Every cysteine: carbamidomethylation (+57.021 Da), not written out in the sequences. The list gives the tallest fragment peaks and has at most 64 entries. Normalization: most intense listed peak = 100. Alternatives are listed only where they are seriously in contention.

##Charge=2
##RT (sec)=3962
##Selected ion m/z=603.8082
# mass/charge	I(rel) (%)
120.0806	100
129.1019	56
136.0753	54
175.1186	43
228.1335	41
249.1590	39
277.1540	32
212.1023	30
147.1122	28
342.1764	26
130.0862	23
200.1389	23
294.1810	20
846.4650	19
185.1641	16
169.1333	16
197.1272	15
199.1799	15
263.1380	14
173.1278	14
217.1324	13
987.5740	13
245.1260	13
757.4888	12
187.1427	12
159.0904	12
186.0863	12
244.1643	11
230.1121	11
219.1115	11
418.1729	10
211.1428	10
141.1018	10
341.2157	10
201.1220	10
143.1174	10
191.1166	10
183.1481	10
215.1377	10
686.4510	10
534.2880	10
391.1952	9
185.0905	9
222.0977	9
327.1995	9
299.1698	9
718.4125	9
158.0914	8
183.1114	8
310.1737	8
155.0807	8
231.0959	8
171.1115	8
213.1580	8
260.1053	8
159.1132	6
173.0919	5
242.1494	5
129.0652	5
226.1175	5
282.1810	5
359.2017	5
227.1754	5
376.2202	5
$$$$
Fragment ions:
y(1) +K	147.1122
y(5)	534.2880
y(7) +LA	718.4125
y(9) +GA	846.4650
b(2) +[Carbamyl]-SV	230.1121
b(4) +MG	418.1729
y(1)-H2O	129.1019
y(1)-NH3	130.0862
b(2)-H2O	212.1023
Shortlist: {"[Carbamyl]-SVMGALASQATK": 0.40}

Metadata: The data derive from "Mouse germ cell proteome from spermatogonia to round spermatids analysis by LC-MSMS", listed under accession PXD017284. Sample: Mus musculus. Experimental condition: material: male germ cells; fraction: fraction 5. Proteins were digested with trypsin. Instrument = Q Exactive HF; fragmentation = HCD.